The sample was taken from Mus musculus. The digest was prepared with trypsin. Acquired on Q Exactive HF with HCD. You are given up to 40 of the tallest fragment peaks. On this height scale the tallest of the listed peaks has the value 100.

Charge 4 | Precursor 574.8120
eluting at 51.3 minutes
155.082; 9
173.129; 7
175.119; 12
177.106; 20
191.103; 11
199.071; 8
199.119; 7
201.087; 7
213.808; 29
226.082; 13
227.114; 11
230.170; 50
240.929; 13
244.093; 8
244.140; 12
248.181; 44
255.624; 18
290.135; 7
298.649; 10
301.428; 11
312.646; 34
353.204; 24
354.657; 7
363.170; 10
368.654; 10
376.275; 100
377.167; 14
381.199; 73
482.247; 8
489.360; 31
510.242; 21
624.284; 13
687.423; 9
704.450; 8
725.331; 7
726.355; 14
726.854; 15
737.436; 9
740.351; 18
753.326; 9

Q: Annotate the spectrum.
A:
191.10 b3++
201.09 int EA
226.08 int EN-H2O
227.11 b2-NH3+
230.17 cleaved tag
244.09 int EN
244.14 b2+
255.62 b4++
312.65 b5++
353.20 a3+
368.65 b6-NH3++
376.28 y1+
377.17 b6++
381.20 b3+
482.25 a4+
489.36 y2+
510.24 b4+
624.28 b5+
687.42 y4-NH3+
704.45 y4+
725.33 a6+
740.35 b13++
753.33 b6+

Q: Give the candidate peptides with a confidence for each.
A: RSHENEAEALRGEIQSLK[TMT6plex] [high]

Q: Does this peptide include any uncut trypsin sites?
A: Missed cleavages: 2; C-terminal to R1 and R11.

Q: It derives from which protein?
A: Unconventional myosin-Va (Myo5a, Q99104), residues 1331 to 1348.